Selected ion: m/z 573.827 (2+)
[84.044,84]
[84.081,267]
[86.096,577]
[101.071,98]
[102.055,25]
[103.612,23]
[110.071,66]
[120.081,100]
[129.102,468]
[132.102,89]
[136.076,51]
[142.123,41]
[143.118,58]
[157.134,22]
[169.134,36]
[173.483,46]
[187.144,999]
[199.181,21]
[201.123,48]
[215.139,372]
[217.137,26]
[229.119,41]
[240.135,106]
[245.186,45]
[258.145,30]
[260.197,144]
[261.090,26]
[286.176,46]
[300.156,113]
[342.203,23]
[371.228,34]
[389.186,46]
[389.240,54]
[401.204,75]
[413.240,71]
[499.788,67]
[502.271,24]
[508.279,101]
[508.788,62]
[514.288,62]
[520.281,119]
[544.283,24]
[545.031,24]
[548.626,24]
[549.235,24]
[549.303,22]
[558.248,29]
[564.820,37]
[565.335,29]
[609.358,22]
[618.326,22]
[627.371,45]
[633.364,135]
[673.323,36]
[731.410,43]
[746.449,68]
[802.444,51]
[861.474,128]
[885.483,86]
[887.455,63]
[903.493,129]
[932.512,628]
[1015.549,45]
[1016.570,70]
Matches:
  TLADIIMEKL: 0.99
Share of listed intensity explained: 72%
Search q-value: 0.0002
Protein match: Bystin (BYSL, Q13895)
Neutral mass: 1145.639 Da
Identified fragments:
imm E-H2O	84.044
imm K-NH3	84.081
imm L/I	86.096
imm E	102.055
y1+	132.102
a2+	187.144
DI-CO internal	201.123
b2+	215.139
DI internal	229.119
EK-H2O internal	240.135
EK internal	258.145
y2+	260.197
ME internal	261.090
b3+	286.176
LAD internal	300.156
DII internal	342.203
y3-H2O+	371.228
MEK internal	389.186
y3+	389.240
b4+	401.204
LADI internal	413.240
y4-H2O+	502.271
b9++	508.279
b5+	514.288
y4+	520.281
prec-H2O++	564.820
b6-H2O+	609.358
b6+	627.371
y5+	633.364
y6+	746.449
y7+	861.474
b8+	887.455
y8+	932.512
b9+	1015.549

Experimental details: This sample is of Homo sapiens origin. Keep in mind that nobody digested this sample with a protease before measuring it. The instrument in this experiment was Orbitrap Fusion; ions were fragmented by HCD.